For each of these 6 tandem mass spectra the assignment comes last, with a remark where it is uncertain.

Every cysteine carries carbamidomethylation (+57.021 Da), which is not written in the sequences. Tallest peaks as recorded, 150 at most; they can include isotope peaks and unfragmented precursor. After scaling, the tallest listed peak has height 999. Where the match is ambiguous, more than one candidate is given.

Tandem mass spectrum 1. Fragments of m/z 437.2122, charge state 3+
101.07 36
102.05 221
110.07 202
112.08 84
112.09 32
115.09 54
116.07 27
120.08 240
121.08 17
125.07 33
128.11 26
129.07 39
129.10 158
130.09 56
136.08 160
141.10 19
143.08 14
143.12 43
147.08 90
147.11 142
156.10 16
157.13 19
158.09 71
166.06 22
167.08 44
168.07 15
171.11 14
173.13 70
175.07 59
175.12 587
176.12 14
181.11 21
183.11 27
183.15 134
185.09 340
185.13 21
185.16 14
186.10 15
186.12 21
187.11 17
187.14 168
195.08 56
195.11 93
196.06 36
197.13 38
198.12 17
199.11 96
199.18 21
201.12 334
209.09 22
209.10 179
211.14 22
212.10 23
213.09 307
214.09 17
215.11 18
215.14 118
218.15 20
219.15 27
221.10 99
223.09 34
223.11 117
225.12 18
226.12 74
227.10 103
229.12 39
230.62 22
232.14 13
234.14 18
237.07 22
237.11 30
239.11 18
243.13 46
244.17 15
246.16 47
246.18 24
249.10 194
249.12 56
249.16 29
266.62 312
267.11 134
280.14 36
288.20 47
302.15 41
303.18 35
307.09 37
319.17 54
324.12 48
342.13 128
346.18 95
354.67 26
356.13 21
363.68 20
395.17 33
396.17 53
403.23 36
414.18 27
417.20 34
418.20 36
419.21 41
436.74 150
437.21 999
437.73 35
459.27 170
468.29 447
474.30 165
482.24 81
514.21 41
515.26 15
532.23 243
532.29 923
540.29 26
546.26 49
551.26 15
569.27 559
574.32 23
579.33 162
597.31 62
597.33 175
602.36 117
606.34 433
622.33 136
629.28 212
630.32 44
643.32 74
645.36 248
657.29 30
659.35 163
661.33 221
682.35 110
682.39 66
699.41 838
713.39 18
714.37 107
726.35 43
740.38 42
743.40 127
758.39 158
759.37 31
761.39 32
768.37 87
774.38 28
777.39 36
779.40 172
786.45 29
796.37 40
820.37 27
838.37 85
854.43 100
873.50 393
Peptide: no peptide assigned

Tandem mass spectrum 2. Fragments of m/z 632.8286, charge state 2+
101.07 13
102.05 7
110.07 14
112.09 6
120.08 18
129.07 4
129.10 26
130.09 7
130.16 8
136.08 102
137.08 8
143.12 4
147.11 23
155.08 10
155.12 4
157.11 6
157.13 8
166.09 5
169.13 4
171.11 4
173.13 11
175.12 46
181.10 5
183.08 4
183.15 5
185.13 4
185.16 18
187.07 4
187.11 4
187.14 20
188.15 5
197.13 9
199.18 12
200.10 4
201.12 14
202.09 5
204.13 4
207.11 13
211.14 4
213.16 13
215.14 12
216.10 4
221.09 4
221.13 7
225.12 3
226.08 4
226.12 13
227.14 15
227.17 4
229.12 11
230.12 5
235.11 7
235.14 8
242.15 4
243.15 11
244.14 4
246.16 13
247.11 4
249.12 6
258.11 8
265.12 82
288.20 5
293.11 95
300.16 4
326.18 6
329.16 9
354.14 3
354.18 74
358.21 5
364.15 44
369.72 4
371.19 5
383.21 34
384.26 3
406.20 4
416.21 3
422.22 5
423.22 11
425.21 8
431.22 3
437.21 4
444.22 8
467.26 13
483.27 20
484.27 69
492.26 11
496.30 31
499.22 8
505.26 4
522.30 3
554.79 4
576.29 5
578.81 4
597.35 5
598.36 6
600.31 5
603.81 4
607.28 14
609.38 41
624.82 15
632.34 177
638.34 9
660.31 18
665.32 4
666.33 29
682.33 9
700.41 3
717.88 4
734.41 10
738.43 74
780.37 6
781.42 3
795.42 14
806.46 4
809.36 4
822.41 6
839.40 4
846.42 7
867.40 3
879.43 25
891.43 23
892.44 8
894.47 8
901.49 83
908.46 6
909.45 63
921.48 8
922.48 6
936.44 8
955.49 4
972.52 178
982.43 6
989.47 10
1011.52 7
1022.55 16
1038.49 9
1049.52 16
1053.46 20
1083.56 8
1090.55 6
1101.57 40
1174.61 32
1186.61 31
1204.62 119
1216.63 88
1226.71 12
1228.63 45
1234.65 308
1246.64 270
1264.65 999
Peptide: YQAYELIHAR via the M+1 peak
Chance of being right: 90%
Assigned peaks: 101.07 (Q immonium) | 102.05 (E immonium) | 110.07 (H immonium) | 112.09 (R-NH3 immonium) | 136.08 (Y immonium) | 137.08 (Y immonium iso1) | 157.11 (y1-H2O) | 175.12 (y1) | 246.16 (y2) | 369.72 (y6++) | 383.21 (y3) | 496.30 (y4) | 609.38 (y5) | 738.43 (y6) | 901.49 (y7) | 955.49 (y8-NH3) | 972.52 (y8) | 1083.56 (y9-NH3)

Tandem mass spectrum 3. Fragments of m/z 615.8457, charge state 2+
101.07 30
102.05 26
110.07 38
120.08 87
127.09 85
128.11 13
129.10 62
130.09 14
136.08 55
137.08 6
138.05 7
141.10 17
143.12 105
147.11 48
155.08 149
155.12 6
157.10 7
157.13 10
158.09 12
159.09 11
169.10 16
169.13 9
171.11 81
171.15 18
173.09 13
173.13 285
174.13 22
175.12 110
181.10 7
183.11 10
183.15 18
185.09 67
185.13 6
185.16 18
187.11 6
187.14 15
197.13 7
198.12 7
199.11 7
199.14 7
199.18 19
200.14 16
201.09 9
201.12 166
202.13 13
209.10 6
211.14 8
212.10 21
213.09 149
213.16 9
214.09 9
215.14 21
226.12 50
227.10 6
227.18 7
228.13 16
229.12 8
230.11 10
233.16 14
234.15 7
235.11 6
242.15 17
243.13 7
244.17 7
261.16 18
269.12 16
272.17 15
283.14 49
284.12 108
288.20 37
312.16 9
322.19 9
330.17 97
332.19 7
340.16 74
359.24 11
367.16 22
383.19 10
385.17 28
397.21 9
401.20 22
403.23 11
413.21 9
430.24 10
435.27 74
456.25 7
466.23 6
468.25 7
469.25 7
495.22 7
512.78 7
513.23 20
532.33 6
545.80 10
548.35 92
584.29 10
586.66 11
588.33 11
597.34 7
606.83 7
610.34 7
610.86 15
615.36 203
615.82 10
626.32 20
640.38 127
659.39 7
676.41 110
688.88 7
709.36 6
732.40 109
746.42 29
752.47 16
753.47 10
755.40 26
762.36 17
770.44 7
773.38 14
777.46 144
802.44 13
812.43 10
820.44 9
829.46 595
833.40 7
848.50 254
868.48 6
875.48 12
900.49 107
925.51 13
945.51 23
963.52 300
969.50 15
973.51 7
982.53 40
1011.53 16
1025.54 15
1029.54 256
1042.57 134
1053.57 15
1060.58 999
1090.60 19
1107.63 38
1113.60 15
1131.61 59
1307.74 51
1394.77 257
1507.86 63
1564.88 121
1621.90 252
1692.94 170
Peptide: VAPDATQIFIR
Chance of being right: 99%
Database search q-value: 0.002
Assigned peaks: 101.07 (Q immonium) | 120.08 (F immonium) | 143.12 (a2) | 158.09 (y1-NH3) | 171.11 (b2) | 175.12 (y1) | 284.12 (internal APD) | 288.20 (y2) | 383.19 (b4) | 385.17 (internal PDAT) | 435.27 (y3) | 513.23 (internal PDATQ) | 548.35 (y4) | 626.32 (internal PDATQI) | 659.39 (y5-NH3) | 676.41 (y5) | 777.46 (y6) | 848.50 (y7) | 945.51 (y8-H2O) | 963.52 (y8) | 1042.57 (y9-H2O) | 1060.58 (y9) | 1113.60 (y10-H2O) | 1131.61 (y10)

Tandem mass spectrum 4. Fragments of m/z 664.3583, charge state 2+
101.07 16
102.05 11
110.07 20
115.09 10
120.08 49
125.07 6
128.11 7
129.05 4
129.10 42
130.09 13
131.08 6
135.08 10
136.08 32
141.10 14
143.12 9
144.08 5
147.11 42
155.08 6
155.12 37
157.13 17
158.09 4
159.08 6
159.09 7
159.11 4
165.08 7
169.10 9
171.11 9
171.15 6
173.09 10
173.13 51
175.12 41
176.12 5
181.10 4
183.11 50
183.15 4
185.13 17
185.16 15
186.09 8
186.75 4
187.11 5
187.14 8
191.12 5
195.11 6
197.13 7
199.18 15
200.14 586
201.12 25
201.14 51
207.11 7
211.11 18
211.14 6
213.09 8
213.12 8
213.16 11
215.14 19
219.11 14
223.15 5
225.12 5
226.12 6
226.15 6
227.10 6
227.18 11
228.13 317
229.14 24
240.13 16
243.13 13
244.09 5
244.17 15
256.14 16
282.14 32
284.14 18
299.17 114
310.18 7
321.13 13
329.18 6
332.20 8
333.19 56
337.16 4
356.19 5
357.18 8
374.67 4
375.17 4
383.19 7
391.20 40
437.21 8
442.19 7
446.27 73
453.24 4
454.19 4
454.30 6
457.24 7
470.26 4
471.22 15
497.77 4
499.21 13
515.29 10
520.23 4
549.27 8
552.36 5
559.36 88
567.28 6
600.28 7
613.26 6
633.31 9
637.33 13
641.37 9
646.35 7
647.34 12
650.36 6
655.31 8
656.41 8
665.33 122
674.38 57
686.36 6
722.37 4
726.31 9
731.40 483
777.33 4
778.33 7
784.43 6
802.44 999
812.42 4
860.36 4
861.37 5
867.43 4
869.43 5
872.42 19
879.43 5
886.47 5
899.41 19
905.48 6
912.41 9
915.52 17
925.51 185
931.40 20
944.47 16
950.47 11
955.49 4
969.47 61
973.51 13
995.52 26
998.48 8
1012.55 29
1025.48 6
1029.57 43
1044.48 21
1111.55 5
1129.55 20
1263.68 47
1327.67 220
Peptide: none found

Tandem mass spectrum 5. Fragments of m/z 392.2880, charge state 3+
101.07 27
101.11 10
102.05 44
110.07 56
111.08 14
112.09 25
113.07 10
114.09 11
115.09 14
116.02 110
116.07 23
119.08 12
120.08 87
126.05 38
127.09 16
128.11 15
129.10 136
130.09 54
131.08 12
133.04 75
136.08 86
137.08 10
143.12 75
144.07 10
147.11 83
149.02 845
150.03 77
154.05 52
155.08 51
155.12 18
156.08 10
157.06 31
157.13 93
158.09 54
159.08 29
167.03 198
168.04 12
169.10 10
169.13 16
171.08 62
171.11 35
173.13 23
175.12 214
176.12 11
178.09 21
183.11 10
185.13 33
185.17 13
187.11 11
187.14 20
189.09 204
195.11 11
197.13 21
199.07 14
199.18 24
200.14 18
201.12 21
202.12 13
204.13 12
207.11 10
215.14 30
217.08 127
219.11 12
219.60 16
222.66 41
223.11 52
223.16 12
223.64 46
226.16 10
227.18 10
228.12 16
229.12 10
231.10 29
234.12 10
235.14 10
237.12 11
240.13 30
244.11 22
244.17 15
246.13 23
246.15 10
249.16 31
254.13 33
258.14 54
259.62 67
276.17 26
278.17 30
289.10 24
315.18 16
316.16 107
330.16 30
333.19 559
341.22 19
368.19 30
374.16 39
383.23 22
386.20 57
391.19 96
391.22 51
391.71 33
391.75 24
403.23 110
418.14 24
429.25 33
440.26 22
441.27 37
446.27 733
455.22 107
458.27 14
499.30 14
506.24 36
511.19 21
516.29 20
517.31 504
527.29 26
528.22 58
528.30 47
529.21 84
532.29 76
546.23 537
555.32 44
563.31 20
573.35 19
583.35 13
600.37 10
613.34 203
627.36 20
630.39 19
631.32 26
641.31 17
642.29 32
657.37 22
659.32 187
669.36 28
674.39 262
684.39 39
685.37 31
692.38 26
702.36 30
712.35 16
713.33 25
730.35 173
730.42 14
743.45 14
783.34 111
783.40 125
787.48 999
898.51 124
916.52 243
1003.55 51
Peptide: no confident match

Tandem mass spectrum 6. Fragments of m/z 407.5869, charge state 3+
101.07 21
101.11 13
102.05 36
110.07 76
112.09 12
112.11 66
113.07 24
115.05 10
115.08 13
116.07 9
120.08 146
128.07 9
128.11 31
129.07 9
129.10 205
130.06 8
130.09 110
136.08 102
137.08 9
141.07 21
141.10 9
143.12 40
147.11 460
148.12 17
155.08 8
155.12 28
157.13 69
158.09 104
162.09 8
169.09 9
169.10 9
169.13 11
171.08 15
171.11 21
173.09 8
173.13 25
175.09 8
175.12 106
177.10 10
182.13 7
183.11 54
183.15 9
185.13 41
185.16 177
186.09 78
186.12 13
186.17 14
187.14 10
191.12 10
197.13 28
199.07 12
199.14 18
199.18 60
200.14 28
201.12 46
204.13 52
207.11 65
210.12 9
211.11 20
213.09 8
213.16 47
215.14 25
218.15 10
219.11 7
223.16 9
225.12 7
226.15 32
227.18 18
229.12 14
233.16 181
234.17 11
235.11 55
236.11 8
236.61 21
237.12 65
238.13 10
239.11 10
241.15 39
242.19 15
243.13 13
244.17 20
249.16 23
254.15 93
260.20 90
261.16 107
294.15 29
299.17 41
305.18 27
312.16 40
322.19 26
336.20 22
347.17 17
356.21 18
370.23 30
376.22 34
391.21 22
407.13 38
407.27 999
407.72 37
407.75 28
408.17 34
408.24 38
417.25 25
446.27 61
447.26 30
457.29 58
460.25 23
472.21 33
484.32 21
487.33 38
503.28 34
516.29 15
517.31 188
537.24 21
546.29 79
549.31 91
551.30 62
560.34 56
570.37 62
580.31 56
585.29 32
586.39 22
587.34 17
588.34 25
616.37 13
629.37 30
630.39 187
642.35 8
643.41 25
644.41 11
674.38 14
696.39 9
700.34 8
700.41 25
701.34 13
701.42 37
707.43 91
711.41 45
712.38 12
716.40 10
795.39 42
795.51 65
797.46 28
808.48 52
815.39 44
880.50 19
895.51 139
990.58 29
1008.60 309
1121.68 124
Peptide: VILSTHLGRPK
Chance of being right: 99%
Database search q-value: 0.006
Assigned peaks: 101.11 (K immonium) | 110.07 (H immonium) | 112.09 (R-NH3 immonium) | 129.10 (y1-H2O) | 130.09 (y1-NH3) | 147.11 (y1) | 148.12 (y1 iso1) | 185.16 (a2) | 186.17 (a2 iso1) | 213.16 (b2) | 226.15 (y2-H2O) | 244.17 (y2) | 457.29 (y4) | 570.37 (y5) | 707.43 (y6) | 808.48 (y7) | 895.51 (y8) | 990.58 (y9-H2O) | 1008.60 (y9) | 1121.68 (y10)

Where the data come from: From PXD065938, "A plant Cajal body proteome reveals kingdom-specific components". Material from Nicotiana benthamiana was analysed. Protease for the digest: trypsin. Peaks come from MaxQuant's processed lists, in which most multiply charged fragments are given as 1+.